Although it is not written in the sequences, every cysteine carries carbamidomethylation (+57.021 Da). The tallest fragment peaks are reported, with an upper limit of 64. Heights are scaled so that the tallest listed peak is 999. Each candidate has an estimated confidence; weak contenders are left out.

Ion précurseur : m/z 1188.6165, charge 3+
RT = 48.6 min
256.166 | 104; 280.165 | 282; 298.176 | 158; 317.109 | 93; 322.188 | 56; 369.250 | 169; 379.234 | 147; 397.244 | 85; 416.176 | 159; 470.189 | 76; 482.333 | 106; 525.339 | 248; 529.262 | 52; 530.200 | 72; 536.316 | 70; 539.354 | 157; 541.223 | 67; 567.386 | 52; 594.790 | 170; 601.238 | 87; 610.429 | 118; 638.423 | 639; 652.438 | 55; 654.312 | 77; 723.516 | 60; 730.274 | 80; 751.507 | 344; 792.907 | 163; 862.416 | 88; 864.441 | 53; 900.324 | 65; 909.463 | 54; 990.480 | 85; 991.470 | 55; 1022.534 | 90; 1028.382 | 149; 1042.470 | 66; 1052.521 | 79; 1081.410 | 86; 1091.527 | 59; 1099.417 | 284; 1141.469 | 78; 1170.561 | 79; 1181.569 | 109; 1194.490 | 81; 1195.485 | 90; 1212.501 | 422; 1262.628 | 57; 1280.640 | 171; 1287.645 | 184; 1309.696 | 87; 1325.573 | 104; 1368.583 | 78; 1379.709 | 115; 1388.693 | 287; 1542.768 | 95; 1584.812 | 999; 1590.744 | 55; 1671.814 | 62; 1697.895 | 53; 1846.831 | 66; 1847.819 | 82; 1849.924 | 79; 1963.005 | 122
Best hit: ALALLGVLPDGDSSLEDQALPVTVPTGASEEQLEK at M+1
Confidence: good, 90%
Calculated mass: 3561.8302 Da; Matched intensity: 51%; Measured neutral mass: 3562.828 Da (M+1 peak); Order taken from the database: A1-A3, P9-S14, L15-A19, P21-V22, G27-A28, S29-K35
Fragment matches: y15 (1584.812), b7 (638.423), b8 (751.507), y13 (1388.693), int PVT-H2O (280.165), y12 (1287.645), y11++ (594.790), b4 (369.250), y15++ (792.907), int PVT (298.176), b6 (539.354), a7 (610.429), b5 (482.333), b3 (256.166), y7 (862.416), b14 (1309.696), y9 (990.480), int PVTV (397.244), y11-H2O (1170.561), a8 (723.516), y10 (1091.527), y16 (1697.895)

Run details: Organism of origin: Homo sapiens. Sample conditions: run type: fraction series; strain: MHCC97H; material: cells; health: hepatocellular carcinoma; method: Q Exactive, data-dependent LC-MS/MS; fraction: fraction 8. The fragmentation method was HCD.